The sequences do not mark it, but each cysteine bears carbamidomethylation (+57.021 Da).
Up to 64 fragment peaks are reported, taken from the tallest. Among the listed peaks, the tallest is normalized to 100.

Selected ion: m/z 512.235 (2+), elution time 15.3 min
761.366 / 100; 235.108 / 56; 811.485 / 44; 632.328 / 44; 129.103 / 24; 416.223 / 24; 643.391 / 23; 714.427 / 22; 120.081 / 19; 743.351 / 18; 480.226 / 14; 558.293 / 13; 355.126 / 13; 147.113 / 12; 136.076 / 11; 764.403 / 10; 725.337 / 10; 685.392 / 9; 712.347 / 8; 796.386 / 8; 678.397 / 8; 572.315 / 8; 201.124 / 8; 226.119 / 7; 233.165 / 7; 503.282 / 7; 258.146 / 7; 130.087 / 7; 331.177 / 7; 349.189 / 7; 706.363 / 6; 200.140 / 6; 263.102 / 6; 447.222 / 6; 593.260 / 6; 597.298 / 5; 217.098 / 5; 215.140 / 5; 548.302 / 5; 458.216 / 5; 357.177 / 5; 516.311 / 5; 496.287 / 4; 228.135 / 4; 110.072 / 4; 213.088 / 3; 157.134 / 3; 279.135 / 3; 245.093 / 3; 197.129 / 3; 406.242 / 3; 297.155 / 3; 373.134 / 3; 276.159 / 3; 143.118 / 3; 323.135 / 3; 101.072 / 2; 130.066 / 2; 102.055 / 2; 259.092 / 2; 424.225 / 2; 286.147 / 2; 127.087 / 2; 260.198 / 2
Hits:
1. DFEENLEK, 0.99
Monoisotopic mass: 1022.4557 Da | Explained intensity: 50% | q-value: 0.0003 | Neutral mass: 1022.455 Da
Peaks accounted for:
761.366 / 100 [y6]; 235.108 / 56 [a2]; 811.485 / 44 [?]; 632.328 / 44 [y5]; 129.103 / 24 [y1-H2O]; 416.223 / 24 [?]; 643.391 / 23 [?]; 714.427 / 22 [?]; 120.081 / 19 [immonium F]; 743.351 / 18 [y6-H2O]; 480.226 / 14 [?]; 558.293 / 13 [?]; 355.126 / 13 [int. EEN-H2O]; 147.113 / 12 [y1]; 136.076 / 11 [?]; 764.403 / 10 [?]; 725.337 / 10 [?]; 685.392 / 9 [?]; 712.347 / 8 [?]; 796.386 / 8 [?]; 678.397 / 8 [?]; 572.315 / 8 [?]; 201.124 / 8 [?]; 226.119 / 7 [?]; 233.165 / 7 [?]; 503.282 / 7 [y4]; 258.146 / 7 [y2-H2O]; 130.087 / 7 [y1-NH3]; 331.177 / 7 [?]; 349.189 / 7 [?]; 706.363 / 6 [?]; 200.140 / 6 [int. NL-CO]; 263.102 / 6 [b2]; 447.222 / 6 [?]; 593.260 / 6 [?]; 597.298 / 5 [?]; 217.098 / 5 [?]; 215.140 / 5 [?]; 548.302 / 5 [?]; 458.216 / 5 [?]; 357.177 / 5 [int. ENL]; 516.311 / 5 [?]; 496.287 / 4 [?]; 228.135 / 4 [int. NL]; 110.072 / 4 [?]; 213.088 / 3 [?]; 157.134 / 3 [?]; 279.135 / 3 [?]; 245.093 / 3 [b2-H2O]; 197.129 / 3 [?]; 406.242 / 3 [?]; 297.155 / 3 [?]; 373.134 / 3 [int. EEN]; 276.159 / 3 [y2]; 143.118 / 3 [?]; 323.135 / 3 [?]; 101.072 / 2 [?]; 130.066 / 2 [?]; 102.055 / 2 [immonium E]; 259.092 / 2 [int. EE]; 424.225 / 2 [?]; 286.147 / 2 [?]; 127.087 / 2 [?]; 260.198 / 2 [?]

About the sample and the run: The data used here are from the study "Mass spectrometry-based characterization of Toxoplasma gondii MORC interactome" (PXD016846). The study's record names Toxoplasma gondii RH and Toxoplasma gondii PRU. Sample details: genotype: HA-Flag-tagged MORC, ku80 knockout; material: parasite cell extract, affinity purified eluate gel band; treatment: anti-FLAG pull-down of MORC. Cleaved with trypsin.